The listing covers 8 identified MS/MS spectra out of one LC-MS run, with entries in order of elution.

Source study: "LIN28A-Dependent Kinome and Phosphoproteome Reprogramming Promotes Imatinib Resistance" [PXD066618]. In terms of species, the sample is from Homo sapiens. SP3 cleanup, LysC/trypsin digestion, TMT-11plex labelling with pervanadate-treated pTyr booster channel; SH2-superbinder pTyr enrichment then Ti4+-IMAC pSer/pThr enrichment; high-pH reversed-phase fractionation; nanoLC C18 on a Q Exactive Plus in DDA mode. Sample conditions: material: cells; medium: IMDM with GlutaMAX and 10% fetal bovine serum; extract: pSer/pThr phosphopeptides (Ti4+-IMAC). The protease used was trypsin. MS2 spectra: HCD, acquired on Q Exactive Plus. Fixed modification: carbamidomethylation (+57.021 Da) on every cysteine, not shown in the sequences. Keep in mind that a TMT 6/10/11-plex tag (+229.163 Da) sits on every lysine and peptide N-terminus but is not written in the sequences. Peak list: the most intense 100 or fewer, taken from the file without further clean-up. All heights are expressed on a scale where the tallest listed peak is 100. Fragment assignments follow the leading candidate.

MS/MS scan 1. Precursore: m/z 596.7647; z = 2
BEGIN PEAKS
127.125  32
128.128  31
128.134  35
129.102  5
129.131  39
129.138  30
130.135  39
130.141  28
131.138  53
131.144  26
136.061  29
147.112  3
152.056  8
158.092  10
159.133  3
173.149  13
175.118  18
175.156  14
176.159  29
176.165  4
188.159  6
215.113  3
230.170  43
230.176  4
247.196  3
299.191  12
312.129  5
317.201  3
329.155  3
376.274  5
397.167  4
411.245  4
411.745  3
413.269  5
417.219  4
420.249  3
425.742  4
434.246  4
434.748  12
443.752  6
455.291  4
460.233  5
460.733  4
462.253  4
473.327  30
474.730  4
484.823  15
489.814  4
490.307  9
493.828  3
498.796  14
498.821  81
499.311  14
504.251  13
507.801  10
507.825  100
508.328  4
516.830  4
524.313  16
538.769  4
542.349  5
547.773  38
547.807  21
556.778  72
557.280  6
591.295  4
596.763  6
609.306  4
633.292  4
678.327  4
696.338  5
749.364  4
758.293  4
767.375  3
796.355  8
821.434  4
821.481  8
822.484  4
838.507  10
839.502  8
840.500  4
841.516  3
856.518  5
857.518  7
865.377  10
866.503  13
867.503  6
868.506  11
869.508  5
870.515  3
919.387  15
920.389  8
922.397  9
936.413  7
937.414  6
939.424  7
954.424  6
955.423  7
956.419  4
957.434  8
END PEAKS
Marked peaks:
y1	175.118
y4	417.219
y5	504.251
y6	633.292
y7	796.355
b1	397.167
y1-17	158.092
y2-17	215.113
y3-17	329.155
b2-98	462.253
b3-98	591.295
b4-98	678.327
b4-18	758.293
b5-98	749.364
parent-98^2+	547.773
parent^2+	596.763
tag ion	230.170
tag reporter	127.125
tag reporter	128.128
tag reporter	128.134
tag reporter	129.131
tag reporter	129.138
tag reporter	130.135
tag reporter	130.141
tag reporter	131.138
tag reporter	131.144
First choice: S[Phospho]YESANGR [0.90]
Explained intensity: 38%
Bond coverage: 5 of 7
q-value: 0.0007
Order not fixed by the main ion series: A5-G7

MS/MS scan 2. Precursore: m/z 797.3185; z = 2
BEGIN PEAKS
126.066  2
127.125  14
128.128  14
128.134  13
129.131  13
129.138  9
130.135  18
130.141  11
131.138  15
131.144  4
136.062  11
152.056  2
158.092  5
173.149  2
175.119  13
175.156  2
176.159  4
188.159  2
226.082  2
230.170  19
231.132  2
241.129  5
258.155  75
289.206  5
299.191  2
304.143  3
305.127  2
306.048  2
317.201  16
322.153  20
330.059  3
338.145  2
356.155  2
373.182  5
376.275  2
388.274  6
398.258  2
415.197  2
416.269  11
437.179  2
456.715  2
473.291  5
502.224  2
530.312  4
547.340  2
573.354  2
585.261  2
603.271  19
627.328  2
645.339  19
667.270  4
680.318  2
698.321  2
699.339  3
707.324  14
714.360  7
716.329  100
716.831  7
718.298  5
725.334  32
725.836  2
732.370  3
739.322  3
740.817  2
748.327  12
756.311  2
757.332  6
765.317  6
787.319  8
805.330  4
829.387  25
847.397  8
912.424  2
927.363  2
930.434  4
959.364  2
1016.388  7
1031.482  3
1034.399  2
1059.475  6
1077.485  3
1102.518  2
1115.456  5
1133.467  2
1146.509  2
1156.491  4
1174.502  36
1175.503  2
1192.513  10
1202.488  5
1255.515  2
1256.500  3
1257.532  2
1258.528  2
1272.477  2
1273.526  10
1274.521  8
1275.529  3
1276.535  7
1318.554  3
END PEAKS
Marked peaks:
y1	175.119
y2	322.153
y3	437.179
y5	667.270
b1	317.201
b2	416.269
b3	473.291
b4	530.312
b5	645.339
b7	927.363
b10	1272.477
y1-17	158.092
y2-64	258.155
y2-18	304.143
y2-17	305.127
y3-64	373.182
y4-64	502.224
y5-64	603.271
y6-64	718.298
b2-18	398.258
b5-18	627.328
b6-98	714.360
b7-98	829.387
b8-98	930.434
b9-98	1059.475
b10-98	1174.502
a1	289.206
a2	388.274
parent-98^2+	748.327
parent-64^2+	765.317
tag ion	230.170
tag reporter	127.125
tag reporter	128.128
tag reporter	128.134
tag reporter	129.131
tag reporter	129.138
tag reporter	130.135
tag reporter	130.141
tag reporter	131.138
tag reporter	131.144
b10-98 13C	1175.503
First choice: SVGGDS[Phospho]DTEDM[Oxidation]R [0.99]
Explained intensity: 57%
Bond coverage: 9 of 11
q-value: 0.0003
Order not fixed by the main ion series: S6-D7, T8-E9

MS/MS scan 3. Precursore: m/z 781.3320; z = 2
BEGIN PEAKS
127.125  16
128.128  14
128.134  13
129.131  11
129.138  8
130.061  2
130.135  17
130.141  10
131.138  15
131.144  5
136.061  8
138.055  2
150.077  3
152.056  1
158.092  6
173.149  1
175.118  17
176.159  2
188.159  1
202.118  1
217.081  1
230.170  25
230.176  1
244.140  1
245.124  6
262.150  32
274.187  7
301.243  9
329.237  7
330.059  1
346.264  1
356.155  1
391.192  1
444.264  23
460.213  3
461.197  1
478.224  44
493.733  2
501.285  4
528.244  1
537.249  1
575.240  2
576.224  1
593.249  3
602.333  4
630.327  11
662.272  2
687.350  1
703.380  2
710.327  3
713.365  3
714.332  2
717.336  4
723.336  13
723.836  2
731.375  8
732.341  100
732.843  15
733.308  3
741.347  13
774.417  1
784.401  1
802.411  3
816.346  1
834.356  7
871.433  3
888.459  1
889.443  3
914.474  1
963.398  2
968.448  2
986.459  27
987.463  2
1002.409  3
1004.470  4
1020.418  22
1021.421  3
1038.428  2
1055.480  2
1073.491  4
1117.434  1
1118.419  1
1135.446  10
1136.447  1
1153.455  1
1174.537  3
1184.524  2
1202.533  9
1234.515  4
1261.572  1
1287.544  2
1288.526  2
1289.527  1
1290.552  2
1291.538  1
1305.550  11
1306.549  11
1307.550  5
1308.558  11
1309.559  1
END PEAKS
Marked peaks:
y1	175.118
y2	262.150
y3	391.192
y4	478.224
y5	593.249
b1	329.237
b2	444.264
b3	501.285
b4	630.327
b5	731.375
b6	802.411
y1-17	158.092
y2-18	244.140
y2-17	245.124
y4-18	460.213
y4-17	461.197
y5-18	575.240
y5-17	576.224
y6-98	662.272
y7-98	733.308
y8-98	834.356
y9-98	963.398
y10-98	1020.418
y11-98	1135.446
b5-18	713.365
b6-18	784.401
b7-98	871.433
b8-98	986.459
b9-98	1073.491
b9-18	1153.455
b10-98	1202.533
a1	301.243
a4	602.333
a5	703.380
a6	774.417
parent-98^2+	732.341
int. SE	217.081
tag ion	230.170
tag reporter	127.125
tag reporter	128.128
tag reporter	128.134
tag reporter	129.131
tag reporter	129.138
tag reporter	130.135
tag reporter	130.141
tag reporter	131.138
tag reporter	131.144
parent-98^2+ 13C	732.843
b8-98 13C	987.463
y10-98 13C	1021.421
y11-98 13C	1136.447
First choice: VDGETAS[Phospho]DSESR [0.99]
Explained intensity: 78%
Bond coverage: 11 of 11
Order not fixed by the main ion series: none

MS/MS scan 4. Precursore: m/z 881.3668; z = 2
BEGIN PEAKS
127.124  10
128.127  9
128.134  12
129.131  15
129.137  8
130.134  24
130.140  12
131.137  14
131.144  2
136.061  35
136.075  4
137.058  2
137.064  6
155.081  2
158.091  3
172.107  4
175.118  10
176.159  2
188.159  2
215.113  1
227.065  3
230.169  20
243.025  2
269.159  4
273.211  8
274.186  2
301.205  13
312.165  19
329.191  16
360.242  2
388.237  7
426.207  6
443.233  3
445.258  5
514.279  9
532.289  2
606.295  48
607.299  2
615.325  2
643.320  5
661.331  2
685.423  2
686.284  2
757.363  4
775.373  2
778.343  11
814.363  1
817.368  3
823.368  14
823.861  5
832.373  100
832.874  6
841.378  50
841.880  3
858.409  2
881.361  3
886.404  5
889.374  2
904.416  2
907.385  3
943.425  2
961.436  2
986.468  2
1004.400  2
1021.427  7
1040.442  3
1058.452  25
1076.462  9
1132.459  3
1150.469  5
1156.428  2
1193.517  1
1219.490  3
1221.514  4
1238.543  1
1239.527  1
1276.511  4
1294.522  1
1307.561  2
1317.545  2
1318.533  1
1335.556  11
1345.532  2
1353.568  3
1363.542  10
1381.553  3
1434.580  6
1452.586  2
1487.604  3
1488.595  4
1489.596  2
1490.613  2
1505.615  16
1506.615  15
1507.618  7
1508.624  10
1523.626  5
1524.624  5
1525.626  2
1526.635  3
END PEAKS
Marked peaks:
y1	175.118
y3	329.191
y4	443.233
y5	606.295
y7	778.343
y8	907.385
y9	1021.427
y10	1150.469
b1	301.205
b2	388.237
b3	445.258
b9	1156.428
y1-17	158.091
y2-17	215.113
y3-17	312.165
y4-17	426.207
y8-18	889.374
y9-17	1004.400
y10-18	1132.459
y11-98	1219.490
y12-98	1276.511
y13-98	1363.542
b4-98	514.279
b5-98	643.320
b6-98	757.363
b7-98	886.404
b8-98	943.425
b9-98	1058.452
b10-98	1221.514
b11-98	1335.556
a1	273.211
a2	360.242
parent-98^2+	832.373
parent^2+	881.361
int. PG	155.081
immonium Y	136.075
tag ion	230.169
tag reporter	127.124
tag reporter	128.127
tag reporter	128.134
tag reporter	129.131
tag reporter	129.137
tag reporter	130.134
tag reporter	130.140
tag reporter	131.137
tag reporter	131.144
y5 13C	607.299
parent-98^2+ 13C	832.874
First choice: ASGS[Phospho]ENEGDYNPGR [0.99]
Explained intensity: 65%
Bond coverage: 11 of 13
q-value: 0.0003
Order not fixed by the main ion series: G8-D9, P12-G13

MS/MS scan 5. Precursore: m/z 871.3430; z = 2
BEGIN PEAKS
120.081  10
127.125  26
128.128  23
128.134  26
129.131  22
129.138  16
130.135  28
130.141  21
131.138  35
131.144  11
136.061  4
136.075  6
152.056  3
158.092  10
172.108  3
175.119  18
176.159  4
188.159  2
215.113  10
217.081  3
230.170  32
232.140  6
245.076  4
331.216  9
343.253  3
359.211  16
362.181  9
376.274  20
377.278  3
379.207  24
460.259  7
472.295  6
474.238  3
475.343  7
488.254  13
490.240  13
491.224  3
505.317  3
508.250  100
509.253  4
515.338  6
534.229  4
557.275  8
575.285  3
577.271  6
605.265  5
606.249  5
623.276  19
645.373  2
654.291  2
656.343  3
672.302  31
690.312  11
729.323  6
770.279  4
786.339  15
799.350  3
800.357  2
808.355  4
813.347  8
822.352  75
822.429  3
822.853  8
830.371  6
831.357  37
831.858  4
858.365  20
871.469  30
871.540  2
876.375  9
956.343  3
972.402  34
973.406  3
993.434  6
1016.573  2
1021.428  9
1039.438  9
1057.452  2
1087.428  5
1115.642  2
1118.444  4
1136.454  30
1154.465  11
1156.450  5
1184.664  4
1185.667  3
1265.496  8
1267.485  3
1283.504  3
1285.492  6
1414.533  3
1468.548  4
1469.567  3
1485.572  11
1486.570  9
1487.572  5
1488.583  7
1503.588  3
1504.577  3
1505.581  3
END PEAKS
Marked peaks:
y1	175.119
y2	232.140
y3	379.207
y4	508.250
y5	623.276
y6	786.339
y8	972.402
y9	1087.428
b1	359.211
b2	488.254
b4	770.279
b6	956.343
y1-17	158.092
y2-17	215.113
y3-17	362.181
y4-18	490.240
y4-17	491.224
y5-18	605.265
y5-17	606.249
y10-98	1156.450
y11-98	1285.492
b3-98	557.275
b4-98	672.302
b5-98	729.323
b6-98	858.365
b7-98	1021.428
b8-98	1136.454
b9-98	1265.496
a1	331.216
a2	460.259
parent-98^2+	822.352
int. DE-28	217.081
int. DE	245.076
immonium F	120.081
immonium Y	136.075
tag ion	230.170
tag reporter	127.125
tag reporter	128.128
tag reporter	128.134
tag reporter	129.131
tag reporter	129.138
tag reporter	130.135
tag reporter	130.141
tag reporter	131.138
tag reporter	131.144
y4 13C	509.253
parent-98^2+ 13C	822.853
y8 13C	973.406
First choice: EES[Phospho]DGEYDEFGR [0.99]
Explained intensity: 72%
Bond coverage: 10 of 11
Order not fixed by the main ion series: G5-E6

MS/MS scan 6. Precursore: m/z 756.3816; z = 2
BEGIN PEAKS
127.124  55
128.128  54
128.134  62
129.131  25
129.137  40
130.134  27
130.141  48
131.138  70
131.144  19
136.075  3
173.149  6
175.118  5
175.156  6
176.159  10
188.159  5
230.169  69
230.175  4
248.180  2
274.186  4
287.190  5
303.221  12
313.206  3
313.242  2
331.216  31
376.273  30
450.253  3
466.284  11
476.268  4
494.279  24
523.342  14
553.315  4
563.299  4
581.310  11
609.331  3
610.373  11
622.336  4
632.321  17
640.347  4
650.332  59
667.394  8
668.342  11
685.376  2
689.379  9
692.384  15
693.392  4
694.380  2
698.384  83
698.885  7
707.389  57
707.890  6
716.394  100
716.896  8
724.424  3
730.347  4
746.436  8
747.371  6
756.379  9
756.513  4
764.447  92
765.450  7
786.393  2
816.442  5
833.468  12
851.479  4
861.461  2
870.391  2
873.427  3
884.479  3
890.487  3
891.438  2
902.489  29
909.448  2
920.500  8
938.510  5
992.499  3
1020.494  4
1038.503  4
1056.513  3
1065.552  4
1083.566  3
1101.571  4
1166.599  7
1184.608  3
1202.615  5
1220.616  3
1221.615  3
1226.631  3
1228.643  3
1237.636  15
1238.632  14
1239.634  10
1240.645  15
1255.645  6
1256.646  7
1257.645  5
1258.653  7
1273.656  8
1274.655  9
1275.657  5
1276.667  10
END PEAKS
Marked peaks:
y1	376.273
y2	523.342
y3	610.373
y4	667.394
y5	764.447
b1	331.216
b2	494.279
b3	581.310
y5-18	746.436
y6-98	833.468
y7-98	920.500
y8-98	1083.566
b2-18	476.268
b3-18	563.299
b4-98	650.332
b7-98	891.438
b8-98	1038.503
a1	303.221
a2	466.284
a3	553.315
parent-98^2+	707.389
parent-18^2+	747.371
parent^2+	756.379
immonium Y	136.075
tag ion	230.169
tag reporter	127.124
tag reporter	128.128
tag reporter	128.134
tag reporter	129.131
tag reporter	129.137
tag reporter	130.134
tag reporter	130.141
tag reporter	131.138
tag reporter	131.144
parent-98^2+ 13C	707.890
y5 13C	765.450
First choice: TYSS[Phospho]PGSFK [0.95] or TYS[Phospho]SPGSFK [0.05]
Explained intensity: 62%
Bond coverage: 8 of 8
Order not fixed by the main ion series: none

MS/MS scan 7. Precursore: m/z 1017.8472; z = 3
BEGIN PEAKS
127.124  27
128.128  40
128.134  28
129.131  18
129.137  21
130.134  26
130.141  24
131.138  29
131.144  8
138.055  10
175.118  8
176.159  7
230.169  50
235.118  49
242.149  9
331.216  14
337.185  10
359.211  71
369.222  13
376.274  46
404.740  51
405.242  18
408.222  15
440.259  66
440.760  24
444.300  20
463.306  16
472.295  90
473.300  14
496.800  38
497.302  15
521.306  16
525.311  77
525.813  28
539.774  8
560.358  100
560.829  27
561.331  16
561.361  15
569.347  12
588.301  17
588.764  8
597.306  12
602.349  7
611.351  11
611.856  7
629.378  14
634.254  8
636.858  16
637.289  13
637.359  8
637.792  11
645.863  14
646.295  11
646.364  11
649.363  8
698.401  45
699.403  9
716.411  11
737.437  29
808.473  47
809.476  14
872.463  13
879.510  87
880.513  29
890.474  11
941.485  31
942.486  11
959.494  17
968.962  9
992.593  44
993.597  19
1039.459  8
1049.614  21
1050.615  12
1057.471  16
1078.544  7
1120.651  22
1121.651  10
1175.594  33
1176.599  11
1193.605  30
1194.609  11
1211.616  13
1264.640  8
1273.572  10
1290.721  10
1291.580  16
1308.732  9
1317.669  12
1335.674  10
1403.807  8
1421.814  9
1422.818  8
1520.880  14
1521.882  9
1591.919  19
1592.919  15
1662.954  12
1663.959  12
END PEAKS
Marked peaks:
y1	376.274
y2	463.306
y3	560.358
b1	359.211
b2	472.295
b3	569.347
b5	737.437
b6	808.473
b7	879.510
b8	992.593
b9	1049.614
b10	1120.651
b12	1308.732
b13	1421.814
b14	1520.880
b15	1591.919
b16	1662.954
y4-98	629.378
y5-98	716.411
y7-98	890.474
y8-98	1057.471
y10-98	1291.580
y10-98^2+	646.295
b12-18	1290.721
b13-18	1403.807
a1	331.216
a2	444.300
int. PH	235.118
int. AIG	242.149
int. PPAA	337.185
int. PPAAA	408.222
int. PPAAAI	521.306
tag ion	230.169
tag reporter	127.124
tag reporter	128.128
tag reporter	128.134
tag reporter	129.131
tag reporter	129.137
tag reporter	130.134
tag reporter	130.141
tag reporter	131.138
tag reporter	131.144
b2 13C	473.300
y3 13C	561.361
b6 13C	809.476
b7 13C	880.513
b8 13C	993.597
b9 13C	1050.615
b10 13C	1121.651
b13 13C	1422.818
b14 13C	1521.882
b15 13C	1592.919
b16 13C	1663.959
First choice: ELPPAAAIGATSLVAAPHS[Phospho]SSSS[Phospho]PSK [0.95]
Explained intensity: 61%
Bond coverage: 17 of 25
Order not fixed by the main ion series: P4-A5, T11-S12, P17-S23

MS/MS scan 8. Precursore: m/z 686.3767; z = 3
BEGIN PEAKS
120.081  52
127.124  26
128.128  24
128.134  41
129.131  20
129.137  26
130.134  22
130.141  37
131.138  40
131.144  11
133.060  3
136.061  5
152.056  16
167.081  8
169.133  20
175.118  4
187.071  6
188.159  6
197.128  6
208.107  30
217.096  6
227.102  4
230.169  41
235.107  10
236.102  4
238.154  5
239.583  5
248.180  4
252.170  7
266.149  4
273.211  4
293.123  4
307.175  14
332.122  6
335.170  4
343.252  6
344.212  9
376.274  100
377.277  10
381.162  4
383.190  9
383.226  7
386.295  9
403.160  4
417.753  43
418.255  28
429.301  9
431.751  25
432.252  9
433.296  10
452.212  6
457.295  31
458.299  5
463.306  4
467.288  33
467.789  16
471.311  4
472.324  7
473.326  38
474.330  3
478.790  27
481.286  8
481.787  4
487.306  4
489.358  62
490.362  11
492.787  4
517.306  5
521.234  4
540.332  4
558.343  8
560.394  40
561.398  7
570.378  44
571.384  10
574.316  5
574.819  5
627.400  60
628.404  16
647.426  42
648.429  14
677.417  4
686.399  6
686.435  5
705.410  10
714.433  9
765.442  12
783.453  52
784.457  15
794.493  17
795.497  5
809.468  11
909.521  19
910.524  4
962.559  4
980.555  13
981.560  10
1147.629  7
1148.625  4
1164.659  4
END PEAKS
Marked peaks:
y1	376.274
y2	489.358
y3	560.394
y4	647.426
y5	794.493
y6	909.521
y7	980.555
b1	344.212
b2	457.295
b3	570.378
b4	627.400
b5	714.433
b6-98	783.453
a2	429.301
a5	686.435
int. PV-28	169.133
int. AD	187.071
int. PV	197.128
int. FS-18	217.096
int. FS	235.107
int. PVAD	383.190
immonium F	120.081
tag ion	230.169
tag reporter	127.124
tag reporter	128.128
tag reporter	128.134
tag reporter	129.131
tag reporter	129.137
tag reporter	130.134
tag reporter	130.141
tag reporter	131.138
tag reporter	131.144
y1 13C	377.277
b2 13C	458.299
y2 13C	490.362
y3 13C	561.398
b3 13C	571.384
b4 13C	628.404
y4 13C	648.429
b6-98 13C	784.457
y5 13C	795.497
y6 13C	910.524
y7 13C	981.560
First choice: NIIGSS[Phospho]PVADFSAIK [0.99]
Explained intensity: 66%
Bond coverage: 12 of 14
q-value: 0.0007
Order not fixed by the main ion series: S6-V8